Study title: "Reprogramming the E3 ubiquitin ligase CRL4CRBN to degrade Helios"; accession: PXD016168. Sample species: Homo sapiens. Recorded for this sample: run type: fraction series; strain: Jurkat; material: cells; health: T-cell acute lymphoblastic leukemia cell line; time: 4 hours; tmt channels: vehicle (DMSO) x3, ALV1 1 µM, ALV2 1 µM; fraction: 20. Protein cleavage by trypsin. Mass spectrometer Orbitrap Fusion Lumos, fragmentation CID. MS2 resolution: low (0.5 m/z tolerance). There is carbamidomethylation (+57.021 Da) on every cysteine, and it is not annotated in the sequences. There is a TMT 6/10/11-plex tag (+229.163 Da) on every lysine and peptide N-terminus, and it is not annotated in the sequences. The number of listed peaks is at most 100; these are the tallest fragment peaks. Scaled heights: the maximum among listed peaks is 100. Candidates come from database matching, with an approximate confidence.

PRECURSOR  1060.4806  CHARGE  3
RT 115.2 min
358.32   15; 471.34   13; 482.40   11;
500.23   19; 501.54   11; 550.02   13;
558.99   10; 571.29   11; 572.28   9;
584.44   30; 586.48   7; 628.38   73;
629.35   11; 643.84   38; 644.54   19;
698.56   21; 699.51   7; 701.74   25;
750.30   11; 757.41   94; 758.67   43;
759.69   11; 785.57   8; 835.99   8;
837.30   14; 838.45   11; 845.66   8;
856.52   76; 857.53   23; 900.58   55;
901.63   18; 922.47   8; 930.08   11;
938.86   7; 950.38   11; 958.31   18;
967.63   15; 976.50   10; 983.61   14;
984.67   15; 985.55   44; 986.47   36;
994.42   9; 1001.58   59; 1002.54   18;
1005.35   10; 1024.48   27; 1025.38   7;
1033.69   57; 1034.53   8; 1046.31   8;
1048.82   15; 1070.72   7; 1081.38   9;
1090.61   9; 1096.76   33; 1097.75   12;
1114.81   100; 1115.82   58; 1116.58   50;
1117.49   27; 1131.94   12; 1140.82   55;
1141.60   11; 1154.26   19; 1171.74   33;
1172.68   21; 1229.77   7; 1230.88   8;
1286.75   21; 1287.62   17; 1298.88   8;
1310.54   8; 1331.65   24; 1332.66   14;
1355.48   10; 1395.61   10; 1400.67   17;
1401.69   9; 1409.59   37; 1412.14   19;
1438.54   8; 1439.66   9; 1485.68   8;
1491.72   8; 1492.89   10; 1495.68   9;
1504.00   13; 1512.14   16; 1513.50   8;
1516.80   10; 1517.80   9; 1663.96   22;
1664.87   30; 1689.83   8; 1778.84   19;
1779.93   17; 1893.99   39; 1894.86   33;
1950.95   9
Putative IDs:
* QILNSDTIGCCGDDN(+0.98)GLMEVEGAHTSR (very likely)
Elemental formula: C124[13C]4H208N37[15N]O50S3
Calculated monoisotopic mass: 3178.4168 Da
Mass error: +1.0 ppm
Protein: Protein virilizer homolog (VIRMA, Q69YN4)
Position in protein: 1403-1429
Neutral mass: 3178.420 Da
Peaks accounted for: b1 (358.32); b2 (471.34); y4 (500.23); b7^2 (501.54); y10^2 (558.99); y5 (571.29); b3 (584.44); b9^2 (586.48); y6 (628.38); y6 M+1 (629.35); y12^2 (643.84); b4 (698.56); b4 M+1 (699.51); y13^2 (701.74); y7 (757.41); y14^2 (758.67); b5 (785.57); y16-H2O^2 (835.99); y8 (856.52); y8 M+1 (857.53); b6 (900.58); b6 M+1 (901.63); b7-H2O (983.61); b7-NH3 (984.67); y9 (985.55); b7 (1001.58); b7 M+1 (1002.54); y18^2 (1005.35); y19^2 (1033.69); b8-H2O (1096.76); b8-H2O M+1 (1097.75); b8 (1114.81); b8 M+1 (1115.82); y10 (1116.58); y10 M+1 (1117.49); y21^2 (1140.82); b9 (1171.74); b9 M+1 (1172.68); y11 (1229.77); y12 (1286.75); y12 M+1 (1287.62); y24^2 (1298.88); b23-H2O^2 or b10 (1331.65); y25^2 (1355.48); b24^2 (1409.59); b11 (1491.72); y14 (1516.80); y14 M+1 (1517.80); b13 (1663.96); b14 (1778.84); b14 M+1 (1779.93); b15 (1893.99); b15 M+1 (1894.86); b16 (1950.95)